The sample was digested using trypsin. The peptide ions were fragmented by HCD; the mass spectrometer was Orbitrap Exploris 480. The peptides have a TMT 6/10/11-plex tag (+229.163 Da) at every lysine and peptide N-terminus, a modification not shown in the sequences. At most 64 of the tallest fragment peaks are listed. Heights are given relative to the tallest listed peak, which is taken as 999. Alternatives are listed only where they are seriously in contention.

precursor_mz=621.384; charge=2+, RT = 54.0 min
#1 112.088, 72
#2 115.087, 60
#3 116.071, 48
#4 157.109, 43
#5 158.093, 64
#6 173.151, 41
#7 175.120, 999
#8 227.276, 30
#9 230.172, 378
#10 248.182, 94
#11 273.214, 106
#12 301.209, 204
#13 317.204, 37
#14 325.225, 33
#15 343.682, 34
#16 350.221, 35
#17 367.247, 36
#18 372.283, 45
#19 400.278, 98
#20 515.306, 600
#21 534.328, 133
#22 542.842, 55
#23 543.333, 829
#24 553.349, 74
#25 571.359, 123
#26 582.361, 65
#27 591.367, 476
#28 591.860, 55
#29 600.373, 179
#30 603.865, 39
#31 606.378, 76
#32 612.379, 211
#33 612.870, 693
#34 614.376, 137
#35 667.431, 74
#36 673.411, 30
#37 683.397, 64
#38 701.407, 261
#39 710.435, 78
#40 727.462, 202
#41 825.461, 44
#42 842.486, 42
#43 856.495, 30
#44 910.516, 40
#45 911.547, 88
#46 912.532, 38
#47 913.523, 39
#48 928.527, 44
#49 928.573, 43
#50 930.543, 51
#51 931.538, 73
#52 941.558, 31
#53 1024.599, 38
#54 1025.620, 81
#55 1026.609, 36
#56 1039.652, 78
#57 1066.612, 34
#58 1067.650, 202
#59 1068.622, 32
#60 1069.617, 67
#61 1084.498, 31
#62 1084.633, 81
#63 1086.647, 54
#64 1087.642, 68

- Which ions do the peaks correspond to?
  m/z 112.09: immonium R-NH3
m/z 157.11: y1-H2O
m/z 158.09: y1-NH3
m/z 175.12: y1
m/z 230.17: whole tag
m/z 273.21: a1
m/z 301.21: b1
m/z 367.25: internal PLR
m/z 372.28: a2
m/z 400.28: b2
m/z 515.31: b3
m/z 534.33: b8²⁺
m/z 612.38: parent-H2O²⁺
m/z 612.87: parent-NH3²⁺
m/z 614.38: b4
m/z 673.41: a5
m/z 683.40: b5-H2O
m/z 701.41: b5
m/z 710.44: y6-NH3
m/z 727.46: y6
m/z 825.46: y7-NH3
m/z 842.49: y7
m/z 911.55: b7
m/z 941.56: y8
m/z 1039.65: a8
m/z 1067.65: b8

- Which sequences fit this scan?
  AVDVSPLRR
Reliability: almost certain, 99%

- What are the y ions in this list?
  y1, y6, y7 and y8.